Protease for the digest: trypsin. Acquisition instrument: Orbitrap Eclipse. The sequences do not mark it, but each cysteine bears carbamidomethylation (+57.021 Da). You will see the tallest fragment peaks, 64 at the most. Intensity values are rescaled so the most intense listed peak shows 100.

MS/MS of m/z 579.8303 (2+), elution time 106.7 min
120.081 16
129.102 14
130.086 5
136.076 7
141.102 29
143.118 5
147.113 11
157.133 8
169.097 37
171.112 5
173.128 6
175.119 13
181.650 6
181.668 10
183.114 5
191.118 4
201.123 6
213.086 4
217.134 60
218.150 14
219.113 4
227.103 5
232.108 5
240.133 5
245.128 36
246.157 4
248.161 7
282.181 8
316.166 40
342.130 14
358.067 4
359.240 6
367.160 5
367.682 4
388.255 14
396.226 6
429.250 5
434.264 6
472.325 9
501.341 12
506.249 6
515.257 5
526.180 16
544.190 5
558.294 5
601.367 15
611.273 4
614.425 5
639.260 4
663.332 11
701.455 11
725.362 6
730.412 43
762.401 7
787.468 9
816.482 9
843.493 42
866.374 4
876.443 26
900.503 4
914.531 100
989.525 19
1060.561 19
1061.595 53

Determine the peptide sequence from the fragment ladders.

For the precursor at m/z 579.8303 in charge state 2+, the neutral mass is 1157.646 Da.

y series, C-terminal end first, starting from the mass of water plus a proton (19.018):
y1 175.119: +156.101 = R
y2 246.157: +71.038 = A
y3 359.240: +113.083 = L/I
y4 472.325: +113.085 = L/I
y5 601.367: +129.042 = E
y6 730.412: +129.045 = E
y7 843.493: +113.081 = L/I
y8 914.531: +71.038 = A
y9 1061.595: +147.064 = F
Step from the last y ion to MH+: 97.06 = P

b ions read from the N-terminal end; the starting point is a proton (1.007):
b2 245.128: +244.121 = a gap, perhaps F + P, or L/I + M
b3 316.166: +71.038 = A
b4 429.250: +113.084 = L/I
b5 558.294: +129.044 = E

Assigned peptide PFALEELLAR, theoretical mass 1157.644 Da. These steps cannot tell L from I.

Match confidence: 99%
Peaks accounted for: 914.531 y8, 217.134 a2, 1061.595 y9, 730.412 y6, 843.493 y7, 316.166 b3, 245.128 b2, 120.081 Imm-F, 601.367 y5, 175.119 y1, 472.325 y4, 359.240 y3, 429.250 b4, 558.294 b5, 191.118 int(FA-28), 246.157 y2, 219.113 int(FA)